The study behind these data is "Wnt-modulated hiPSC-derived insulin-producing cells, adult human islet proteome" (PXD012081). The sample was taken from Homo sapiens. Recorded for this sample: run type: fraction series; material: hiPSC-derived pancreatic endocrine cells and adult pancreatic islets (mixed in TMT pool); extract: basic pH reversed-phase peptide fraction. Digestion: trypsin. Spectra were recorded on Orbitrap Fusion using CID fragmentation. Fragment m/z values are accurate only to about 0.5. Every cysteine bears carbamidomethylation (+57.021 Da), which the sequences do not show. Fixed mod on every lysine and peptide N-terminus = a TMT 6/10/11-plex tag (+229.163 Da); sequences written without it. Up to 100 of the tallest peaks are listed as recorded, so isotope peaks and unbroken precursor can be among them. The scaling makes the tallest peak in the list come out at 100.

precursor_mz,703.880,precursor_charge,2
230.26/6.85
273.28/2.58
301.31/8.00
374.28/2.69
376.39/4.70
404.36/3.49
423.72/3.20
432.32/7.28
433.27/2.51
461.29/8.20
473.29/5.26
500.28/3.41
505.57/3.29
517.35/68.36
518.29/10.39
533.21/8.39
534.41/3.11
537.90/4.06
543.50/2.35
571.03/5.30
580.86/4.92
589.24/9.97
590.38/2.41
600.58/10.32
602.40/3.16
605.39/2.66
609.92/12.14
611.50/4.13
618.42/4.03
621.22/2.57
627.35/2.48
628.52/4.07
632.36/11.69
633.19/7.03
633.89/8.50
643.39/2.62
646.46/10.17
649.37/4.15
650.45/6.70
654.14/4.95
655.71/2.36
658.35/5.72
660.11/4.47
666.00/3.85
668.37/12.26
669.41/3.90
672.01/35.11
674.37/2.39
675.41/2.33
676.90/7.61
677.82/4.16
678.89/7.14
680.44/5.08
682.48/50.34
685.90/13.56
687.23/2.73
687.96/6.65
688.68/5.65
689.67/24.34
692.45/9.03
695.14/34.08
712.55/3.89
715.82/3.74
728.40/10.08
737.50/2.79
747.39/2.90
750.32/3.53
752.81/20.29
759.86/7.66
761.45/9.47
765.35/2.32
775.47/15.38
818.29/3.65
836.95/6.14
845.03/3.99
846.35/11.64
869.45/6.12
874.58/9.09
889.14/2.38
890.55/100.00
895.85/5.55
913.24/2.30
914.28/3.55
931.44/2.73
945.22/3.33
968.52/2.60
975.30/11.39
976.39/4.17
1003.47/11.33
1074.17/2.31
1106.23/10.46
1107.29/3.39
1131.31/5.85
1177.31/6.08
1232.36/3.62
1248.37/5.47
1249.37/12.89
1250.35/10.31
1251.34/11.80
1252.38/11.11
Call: AMTLEDIQTR [firm, 99%]
Formula: C56[13C]4H104N15[15N]O20S; Matched intensity: 39%; Bonds covered: 7 of 9; Taxon: Homo sapiens; Measured neutral mass: 1405.745 Da; Order not shown by the fragments: Q8-R10
Peak annotations:
273.28 → a1
301.31 → b1
432.32 → b2
433.27 → b2 isotope
500.28 → y4-17
517.35 → y4
518.29 → y4 isotope
533.21 → b3
534.41 → b3 isotope
618.42 → a4
628.52 → b4-18
632.36 → y5
646.46 → b4
695.14 → parent-18(2+)
761.45 → y6
775.47 → b5
874.58 → y7
890.55 → b6
975.30 → y8
976.39 → y8 isotope
1003.47 → b7